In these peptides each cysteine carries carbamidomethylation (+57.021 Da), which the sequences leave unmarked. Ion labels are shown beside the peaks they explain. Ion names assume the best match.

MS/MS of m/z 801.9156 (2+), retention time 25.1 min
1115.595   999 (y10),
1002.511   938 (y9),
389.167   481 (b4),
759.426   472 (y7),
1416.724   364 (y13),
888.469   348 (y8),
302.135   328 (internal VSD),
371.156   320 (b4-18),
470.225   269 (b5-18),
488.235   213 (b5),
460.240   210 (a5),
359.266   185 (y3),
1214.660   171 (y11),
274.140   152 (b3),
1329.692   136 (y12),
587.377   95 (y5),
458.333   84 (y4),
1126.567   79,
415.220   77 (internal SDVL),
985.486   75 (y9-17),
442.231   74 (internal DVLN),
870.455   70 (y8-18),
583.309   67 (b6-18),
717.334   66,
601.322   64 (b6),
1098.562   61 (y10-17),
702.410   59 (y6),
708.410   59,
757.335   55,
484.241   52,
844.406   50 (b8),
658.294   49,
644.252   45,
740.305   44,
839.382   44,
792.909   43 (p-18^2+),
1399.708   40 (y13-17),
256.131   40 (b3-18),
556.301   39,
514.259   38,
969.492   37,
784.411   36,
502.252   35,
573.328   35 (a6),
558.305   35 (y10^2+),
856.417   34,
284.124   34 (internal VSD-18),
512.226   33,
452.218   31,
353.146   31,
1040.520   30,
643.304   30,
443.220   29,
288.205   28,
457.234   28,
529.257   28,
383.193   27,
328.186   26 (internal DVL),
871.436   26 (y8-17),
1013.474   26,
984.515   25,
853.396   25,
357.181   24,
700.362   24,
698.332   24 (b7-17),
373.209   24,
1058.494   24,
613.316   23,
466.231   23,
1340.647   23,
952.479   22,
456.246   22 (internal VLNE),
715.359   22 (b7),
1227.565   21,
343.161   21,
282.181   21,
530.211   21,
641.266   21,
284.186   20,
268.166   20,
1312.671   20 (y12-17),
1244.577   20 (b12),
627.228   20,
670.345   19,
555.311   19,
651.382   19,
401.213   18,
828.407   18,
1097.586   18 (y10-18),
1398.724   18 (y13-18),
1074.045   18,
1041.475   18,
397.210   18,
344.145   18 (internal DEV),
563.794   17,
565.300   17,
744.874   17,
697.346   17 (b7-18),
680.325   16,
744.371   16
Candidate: SVSDVLNEGDEVLVK
Assignment confidence: very high, 99%
Monoisotopic mass: 1601.8148 Da
Precursor mass error: +1.1 ppm
Backbone bonds with an ion: 11 of 14
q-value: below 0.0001
Protein match: Polyribonucleotide nucleotidyltransferase (pnp, Q1DAM1)
Measured neutral mass: 1601.817 Da

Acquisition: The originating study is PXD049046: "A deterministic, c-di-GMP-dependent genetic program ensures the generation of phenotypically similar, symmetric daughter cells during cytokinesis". Organism(s): Myxococcus xanthus. Sample conditions: material: cells; treatment: biotin 100 µM and cephalexin 35 µg/ml; time: 4 h; medium: 1% CTT liquid medium; extract: streptavidin enrichment of biotinylated proteins, on-bead tryptic digest. The enzyme used for digestion was trypsin. These are HCD spectra acquired on Orbitrap Exploris 480.